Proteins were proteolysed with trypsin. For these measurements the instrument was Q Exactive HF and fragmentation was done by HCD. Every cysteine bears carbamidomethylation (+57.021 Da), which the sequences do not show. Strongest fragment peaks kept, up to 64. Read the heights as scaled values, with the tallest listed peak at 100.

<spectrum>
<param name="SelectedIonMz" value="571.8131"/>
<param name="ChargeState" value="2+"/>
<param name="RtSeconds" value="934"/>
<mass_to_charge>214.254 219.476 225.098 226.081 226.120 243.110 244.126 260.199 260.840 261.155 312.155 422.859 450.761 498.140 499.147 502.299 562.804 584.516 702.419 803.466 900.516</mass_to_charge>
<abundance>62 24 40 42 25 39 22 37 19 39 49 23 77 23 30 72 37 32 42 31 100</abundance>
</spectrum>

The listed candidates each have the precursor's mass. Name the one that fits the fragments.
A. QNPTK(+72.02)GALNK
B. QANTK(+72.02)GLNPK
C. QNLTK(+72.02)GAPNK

Candidate A. b and y ion matches: 7 for A, 0 for B and 4 for C.

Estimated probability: 0.90
Peak identities:
b2-H2O	225.098
b2-NH3	226.081
b2	243.110
y2-NH3	244.126
y2	261.155
y8^2+	450.761
y5	502.299
precursor-H2O^2+	562.804
y6	702.419
y7	803.466
y8	900.516